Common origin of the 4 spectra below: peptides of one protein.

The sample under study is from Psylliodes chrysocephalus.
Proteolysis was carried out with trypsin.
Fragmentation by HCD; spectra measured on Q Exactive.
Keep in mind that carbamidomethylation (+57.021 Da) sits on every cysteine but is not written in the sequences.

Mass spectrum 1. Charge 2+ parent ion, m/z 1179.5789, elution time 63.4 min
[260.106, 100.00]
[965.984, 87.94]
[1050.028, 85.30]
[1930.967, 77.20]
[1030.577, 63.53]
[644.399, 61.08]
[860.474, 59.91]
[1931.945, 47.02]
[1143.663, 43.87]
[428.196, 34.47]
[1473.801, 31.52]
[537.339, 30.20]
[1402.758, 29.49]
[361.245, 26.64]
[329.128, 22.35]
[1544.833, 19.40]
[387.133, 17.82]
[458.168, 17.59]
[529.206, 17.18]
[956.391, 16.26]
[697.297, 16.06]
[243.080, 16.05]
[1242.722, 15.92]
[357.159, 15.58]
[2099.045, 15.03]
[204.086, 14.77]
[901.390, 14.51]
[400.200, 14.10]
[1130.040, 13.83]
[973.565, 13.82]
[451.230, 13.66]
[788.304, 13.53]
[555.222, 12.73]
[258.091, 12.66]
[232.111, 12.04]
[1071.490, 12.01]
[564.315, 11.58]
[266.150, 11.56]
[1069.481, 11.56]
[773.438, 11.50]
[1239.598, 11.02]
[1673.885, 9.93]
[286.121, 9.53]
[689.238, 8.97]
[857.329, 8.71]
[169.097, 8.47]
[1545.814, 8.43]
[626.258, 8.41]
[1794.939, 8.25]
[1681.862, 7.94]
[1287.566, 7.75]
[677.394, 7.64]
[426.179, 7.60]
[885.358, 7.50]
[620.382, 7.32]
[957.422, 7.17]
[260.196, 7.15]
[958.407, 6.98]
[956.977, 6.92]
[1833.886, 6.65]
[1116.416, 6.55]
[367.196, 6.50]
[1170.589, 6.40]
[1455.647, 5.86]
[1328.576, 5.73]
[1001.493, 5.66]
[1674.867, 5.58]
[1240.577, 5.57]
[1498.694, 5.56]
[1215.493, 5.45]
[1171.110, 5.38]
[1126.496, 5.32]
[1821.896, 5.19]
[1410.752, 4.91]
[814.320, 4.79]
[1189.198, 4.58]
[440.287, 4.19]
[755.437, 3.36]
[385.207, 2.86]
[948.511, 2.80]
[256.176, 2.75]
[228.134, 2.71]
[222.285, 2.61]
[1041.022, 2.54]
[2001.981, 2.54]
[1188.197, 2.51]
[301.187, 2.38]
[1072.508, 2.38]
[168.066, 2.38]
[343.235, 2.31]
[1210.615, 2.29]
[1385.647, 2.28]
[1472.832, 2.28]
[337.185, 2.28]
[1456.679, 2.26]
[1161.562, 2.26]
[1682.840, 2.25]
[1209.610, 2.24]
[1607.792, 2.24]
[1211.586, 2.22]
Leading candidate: VCPAPCEAACVLGISEPSVTIK
Estimated probability: 99%
Ion assignments:
ion	m/z
PA internal	169.097
a2	232.111
CP internal	258.091
b2	260.106
y2	260.196
PAP internal	266.150
CPA internal	329.128
y3-H2O	343.235
b3	357.159
y3	361.245
PSVT internal	385.207
PCE internal	387.133
a4	400.200
CPAP internal	426.179
b4	428.196
APCE internal	458.168
PCEAA internal	529.206
PAPCE internal	555.222
PAPCEA internal	626.258
y6	644.399
PCEAAC internal	689.238
y7-H2O	755.437
y7	773.438
b7	814.320
y8	860.474
b8	885.358
b9	956.391
y18-H2O²⁺	956.977
y18²⁺	965.984
y9	973.565
y19²⁺	1001.493
y10	1030.577
y20-H2O²⁺	1041.022
y20²⁺	1050.028
b10	1116.416
y21²⁺	1130.040
y11	1143.663
b11	1215.493
y12	1242.722
b12	1328.576
y13	1402.758
y14	1473.801
b14	1498.694
y15	1544.833
y16	1673.885
y17	1833.886
y18	1930.967
y19	2001.981
y20	2099.045

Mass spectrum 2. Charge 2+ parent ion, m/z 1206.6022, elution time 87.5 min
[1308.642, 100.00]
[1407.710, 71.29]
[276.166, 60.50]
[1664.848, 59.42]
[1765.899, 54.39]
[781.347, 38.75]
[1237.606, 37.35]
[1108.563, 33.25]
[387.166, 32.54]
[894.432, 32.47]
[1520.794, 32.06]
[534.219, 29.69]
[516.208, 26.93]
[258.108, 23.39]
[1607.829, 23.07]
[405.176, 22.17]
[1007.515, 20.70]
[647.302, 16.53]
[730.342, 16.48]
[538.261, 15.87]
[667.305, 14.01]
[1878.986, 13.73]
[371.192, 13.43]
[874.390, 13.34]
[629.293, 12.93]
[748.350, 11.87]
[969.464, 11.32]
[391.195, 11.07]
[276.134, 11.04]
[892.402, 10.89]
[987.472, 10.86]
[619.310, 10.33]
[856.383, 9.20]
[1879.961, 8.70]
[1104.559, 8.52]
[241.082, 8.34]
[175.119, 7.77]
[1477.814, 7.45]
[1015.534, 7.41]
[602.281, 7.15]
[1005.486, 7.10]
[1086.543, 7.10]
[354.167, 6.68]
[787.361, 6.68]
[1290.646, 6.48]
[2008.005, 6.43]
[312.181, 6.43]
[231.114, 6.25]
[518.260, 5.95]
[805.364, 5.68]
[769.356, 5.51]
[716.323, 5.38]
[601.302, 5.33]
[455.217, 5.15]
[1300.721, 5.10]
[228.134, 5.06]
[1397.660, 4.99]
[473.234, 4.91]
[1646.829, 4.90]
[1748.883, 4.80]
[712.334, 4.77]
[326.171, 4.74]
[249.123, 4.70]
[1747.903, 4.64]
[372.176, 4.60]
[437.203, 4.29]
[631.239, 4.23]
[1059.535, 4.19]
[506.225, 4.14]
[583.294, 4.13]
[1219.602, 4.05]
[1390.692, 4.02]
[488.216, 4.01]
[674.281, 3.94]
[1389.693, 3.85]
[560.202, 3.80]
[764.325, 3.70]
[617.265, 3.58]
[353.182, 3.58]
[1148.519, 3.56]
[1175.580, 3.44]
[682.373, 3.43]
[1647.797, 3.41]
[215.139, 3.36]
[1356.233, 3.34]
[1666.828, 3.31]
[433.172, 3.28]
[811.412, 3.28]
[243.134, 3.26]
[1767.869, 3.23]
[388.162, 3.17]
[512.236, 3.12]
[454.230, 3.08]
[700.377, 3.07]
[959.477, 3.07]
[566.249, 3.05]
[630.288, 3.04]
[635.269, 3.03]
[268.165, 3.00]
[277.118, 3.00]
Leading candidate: EFQELTGSLVAETLLNEFDTR
Estimated probability: 99%
Ion assignments:
ion	m/z
y1	175.119
LT internal	215.139
LN internal	228.134
EL internal	243.134
a2	249.123
QE internal	258.108
FQ internal	276.134
y2	276.166
b2	277.118
QEL-H2O internal	353.182
QEL internal	371.192
b3-H2O	387.166
y3	391.195
b3	405.176
a4	506.225
b4-H2O	516.208
FQEL internal	518.260
b4	534.219
y4	538.261
y10²⁺	619.310
b5-H2O	629.293
b5	647.302
y5	667.305
b6-H2O	730.342
b6	748.350
y6-NH3	764.325
y6	781.347
b7-H2O	787.361
b8-H2O	874.390
b8	892.402
y7	894.432
b9-H2O	987.472
b9	1005.486
y8	1007.515
y19-H2O²⁺	1059.535
b10-H2O	1086.543
b10	1104.559
y9	1108.563
y10-H2O	1219.602
y10	1237.606
y11	1308.642
y12-H2O	1389.693
y12-NH3	1390.692
y12	1407.710
y13	1520.794
y14	1607.829
y15-H2O	1646.829
y15	1664.848
y16-NH3	1748.883
y16	1765.899
y17	1878.986
y18	2008.005

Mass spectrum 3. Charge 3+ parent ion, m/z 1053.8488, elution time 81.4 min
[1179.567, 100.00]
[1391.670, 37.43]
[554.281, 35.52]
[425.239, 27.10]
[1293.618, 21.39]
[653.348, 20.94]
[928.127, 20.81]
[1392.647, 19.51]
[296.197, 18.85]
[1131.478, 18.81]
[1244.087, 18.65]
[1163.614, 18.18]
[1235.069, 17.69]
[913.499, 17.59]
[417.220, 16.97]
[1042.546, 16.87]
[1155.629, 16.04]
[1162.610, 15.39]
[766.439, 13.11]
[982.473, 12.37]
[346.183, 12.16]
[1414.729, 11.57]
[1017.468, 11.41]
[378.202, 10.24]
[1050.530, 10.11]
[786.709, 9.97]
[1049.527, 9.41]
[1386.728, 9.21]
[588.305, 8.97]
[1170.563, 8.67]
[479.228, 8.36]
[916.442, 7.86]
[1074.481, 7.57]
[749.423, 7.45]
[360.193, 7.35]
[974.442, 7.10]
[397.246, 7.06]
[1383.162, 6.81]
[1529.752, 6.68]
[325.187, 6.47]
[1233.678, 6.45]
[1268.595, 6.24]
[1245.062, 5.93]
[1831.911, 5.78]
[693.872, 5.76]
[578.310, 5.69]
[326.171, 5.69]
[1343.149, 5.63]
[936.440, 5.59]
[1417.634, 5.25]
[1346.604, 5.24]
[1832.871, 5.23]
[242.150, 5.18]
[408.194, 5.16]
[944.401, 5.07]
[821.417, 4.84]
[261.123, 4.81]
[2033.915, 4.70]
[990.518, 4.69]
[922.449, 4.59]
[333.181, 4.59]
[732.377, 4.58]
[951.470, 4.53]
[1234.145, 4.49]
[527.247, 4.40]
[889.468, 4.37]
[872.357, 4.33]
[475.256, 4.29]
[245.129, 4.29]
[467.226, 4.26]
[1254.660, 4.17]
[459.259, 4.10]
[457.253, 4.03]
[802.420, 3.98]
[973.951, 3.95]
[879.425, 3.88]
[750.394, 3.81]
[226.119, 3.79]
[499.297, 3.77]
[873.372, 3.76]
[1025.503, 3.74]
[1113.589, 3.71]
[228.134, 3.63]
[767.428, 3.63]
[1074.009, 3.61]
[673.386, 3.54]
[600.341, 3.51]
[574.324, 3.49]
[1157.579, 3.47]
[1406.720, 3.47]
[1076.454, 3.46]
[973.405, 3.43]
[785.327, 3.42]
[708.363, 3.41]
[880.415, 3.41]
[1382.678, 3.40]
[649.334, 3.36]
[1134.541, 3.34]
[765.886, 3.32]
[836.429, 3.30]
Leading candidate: TLYPVVEPNLSDSGSADCVLEFLVHAGNR
Estimated probability: 99%
Ion assignments:
ion	m/z
NL internal	228.134
YP internal	261.123
PVV internal	296.197
PNL internal	325.187
VEP internal	326.171
y3	346.183
b3-H2O	360.193
b3	378.202
y4	417.220
PVVE internal	425.239
y8²⁺	457.253
YPVV internal	459.259
b4	475.256
PNLSD internal	527.247
y5	554.281
b5	574.324
y10²⁺	578.310
y6	653.348
b6	673.386
y7	766.439
y8	913.499
y17²⁺	916.442
y18²⁺	973.951
y27³⁺	982.473
y19²⁺	1017.468
y9-NH3	1025.503
y9	1042.546
y20²⁺	1074.009
y10	1155.629
y22-H2O²⁺	1170.563
y22²⁺	1179.567
y23-H2O²⁺	1235.069
y23²⁺	1244.087
y24²⁺	1293.618
y25²⁺	1343.149
y26-H2O²⁺	1382.678
y26-NH3²⁺	1383.162
y26²⁺	1391.670
y12	1414.729
y13	1529.752
y19	2033.915

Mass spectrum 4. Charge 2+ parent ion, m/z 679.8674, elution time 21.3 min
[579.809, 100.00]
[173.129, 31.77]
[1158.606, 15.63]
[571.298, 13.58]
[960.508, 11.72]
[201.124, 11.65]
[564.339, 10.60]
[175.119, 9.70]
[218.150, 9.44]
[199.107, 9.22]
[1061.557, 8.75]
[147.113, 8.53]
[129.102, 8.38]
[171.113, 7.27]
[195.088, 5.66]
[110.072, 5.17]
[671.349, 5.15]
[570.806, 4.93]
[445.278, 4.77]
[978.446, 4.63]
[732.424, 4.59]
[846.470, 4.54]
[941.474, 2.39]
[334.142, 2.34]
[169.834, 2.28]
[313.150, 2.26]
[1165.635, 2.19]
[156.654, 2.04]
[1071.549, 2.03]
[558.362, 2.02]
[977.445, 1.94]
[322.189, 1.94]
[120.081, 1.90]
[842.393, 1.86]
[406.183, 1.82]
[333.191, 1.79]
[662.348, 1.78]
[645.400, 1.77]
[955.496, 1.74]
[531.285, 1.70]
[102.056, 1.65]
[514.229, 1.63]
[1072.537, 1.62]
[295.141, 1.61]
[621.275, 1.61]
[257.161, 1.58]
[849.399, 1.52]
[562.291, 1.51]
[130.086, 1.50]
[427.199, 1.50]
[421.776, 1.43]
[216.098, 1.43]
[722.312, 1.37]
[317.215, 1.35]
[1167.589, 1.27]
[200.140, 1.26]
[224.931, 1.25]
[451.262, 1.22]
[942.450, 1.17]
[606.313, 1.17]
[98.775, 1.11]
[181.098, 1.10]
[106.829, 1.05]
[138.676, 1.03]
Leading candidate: TVPTNNSSIGAVAK
Estimated probability: 99%
Ion assignments:
ion	m/z
y1-H2O	129.102
y1-NH3	130.086
y1	147.113
IG internal	171.113
a2	173.129
PT-H2O internal	181.098
PT internal	199.107
y2-H2O	200.140
b2	201.124
TN internal	216.098
y2	218.150
PTN-H2O internal	295.141
PTN internal	313.150
y3	317.215
y5	445.278
PTNNS internal	514.229
y11²⁺	531.285
y6	558.362
y12-H2O²⁺	570.806
y12-NH3²⁺	571.298
y12²⁺	579.809
y7	645.400
precursor-NH3²⁺	671.349
y8	732.424
y9	846.470
y10	960.508
y11	1061.557
y12	1158.606

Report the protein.
Glutamate synthase [NADH] (PSYICH_LOCUS5645, A0A9P0GCQ0).